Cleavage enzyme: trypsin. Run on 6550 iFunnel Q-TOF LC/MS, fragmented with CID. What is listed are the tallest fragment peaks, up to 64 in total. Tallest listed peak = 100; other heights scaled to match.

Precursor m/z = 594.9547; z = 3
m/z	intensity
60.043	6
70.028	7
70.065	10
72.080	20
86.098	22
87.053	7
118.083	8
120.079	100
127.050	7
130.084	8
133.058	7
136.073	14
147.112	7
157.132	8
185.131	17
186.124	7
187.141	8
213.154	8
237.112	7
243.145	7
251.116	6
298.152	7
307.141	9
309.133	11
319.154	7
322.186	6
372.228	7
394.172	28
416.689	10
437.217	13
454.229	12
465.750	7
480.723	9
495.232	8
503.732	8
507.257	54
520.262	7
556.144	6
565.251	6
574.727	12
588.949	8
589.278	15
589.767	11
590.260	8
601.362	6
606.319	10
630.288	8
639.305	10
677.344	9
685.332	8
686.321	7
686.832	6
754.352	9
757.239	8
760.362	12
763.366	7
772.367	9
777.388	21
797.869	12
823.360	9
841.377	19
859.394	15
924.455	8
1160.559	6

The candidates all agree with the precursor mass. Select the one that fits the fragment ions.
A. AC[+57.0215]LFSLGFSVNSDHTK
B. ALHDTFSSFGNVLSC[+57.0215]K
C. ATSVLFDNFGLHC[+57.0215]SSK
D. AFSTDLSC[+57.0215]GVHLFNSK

Candidate B.

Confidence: 99%
Assignments: immonium F = 120.079, y4 = 507.257, y3 = 394.172, immonium L/I = 86.098, y7 = 777.388, immonium V = 72.080, b8-18 = 841.377, b2 = 185.131, b8 = 859.394, b11(2+) = 589.278, b4 = 437.217, y7-17 = 760.362, y8-17(2+) = 454.229, y5 = 606.319, b7-18 = 754.352, b7 = 772.367, y2 = 307.141, b12-17(2+) = 630.288, y8 = 924.455, a2 = 157.132, parent-18(3+) = 588.949, b6 = 685.332, b9(2+) = 503.732, y1 = 147.112, b3 = 322.186, immonium S = 60.043, b13-17(2+) = 686.832